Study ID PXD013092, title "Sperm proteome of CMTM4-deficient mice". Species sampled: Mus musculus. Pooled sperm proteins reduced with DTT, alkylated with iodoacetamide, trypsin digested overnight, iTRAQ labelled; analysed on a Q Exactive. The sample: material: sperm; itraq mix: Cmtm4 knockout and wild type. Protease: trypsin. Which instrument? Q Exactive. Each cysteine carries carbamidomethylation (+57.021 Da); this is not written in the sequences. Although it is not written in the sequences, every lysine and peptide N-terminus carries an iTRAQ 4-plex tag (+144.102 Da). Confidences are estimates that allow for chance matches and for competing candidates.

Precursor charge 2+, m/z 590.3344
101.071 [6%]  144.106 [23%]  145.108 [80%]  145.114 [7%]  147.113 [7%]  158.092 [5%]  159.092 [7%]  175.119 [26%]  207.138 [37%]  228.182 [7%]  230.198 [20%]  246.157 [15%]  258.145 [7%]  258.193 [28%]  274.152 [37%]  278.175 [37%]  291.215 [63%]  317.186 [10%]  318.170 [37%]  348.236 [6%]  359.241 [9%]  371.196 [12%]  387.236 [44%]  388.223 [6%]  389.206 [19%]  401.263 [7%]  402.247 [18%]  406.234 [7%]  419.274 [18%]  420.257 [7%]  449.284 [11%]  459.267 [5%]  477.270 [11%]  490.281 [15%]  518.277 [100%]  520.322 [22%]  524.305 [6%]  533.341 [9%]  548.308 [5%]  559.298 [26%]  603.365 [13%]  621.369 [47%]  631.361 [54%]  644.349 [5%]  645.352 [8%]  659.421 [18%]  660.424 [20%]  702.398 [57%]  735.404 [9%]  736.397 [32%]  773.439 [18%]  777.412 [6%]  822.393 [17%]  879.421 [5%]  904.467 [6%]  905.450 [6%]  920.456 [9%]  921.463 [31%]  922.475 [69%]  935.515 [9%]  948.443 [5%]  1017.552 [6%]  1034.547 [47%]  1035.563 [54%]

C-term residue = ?
Lysine (K).

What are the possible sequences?
IWDTTQK (confidence 0.99)

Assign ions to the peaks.
145.108	cleaved tag
922.475	y6
291.215	y1
621.369	y4
736.397	y5
258.193	b1
559.298	b3
520.322	y3
230.198	a1
402.247	y2-NH3
419.274	y2
401.263	y2-H2O
159.092	immonium W
101.071	immonium Q
904.467	y6-H2O
905.450	y6-NH3

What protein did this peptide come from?
WD repeat-containing protein 1 (Wdr1, O88342), residues 84 to 90.

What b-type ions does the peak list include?
b1 and b3.

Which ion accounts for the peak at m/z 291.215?
The signal at m/z 291.215 corresponds to y1, namely the last residue (K), charge 1+.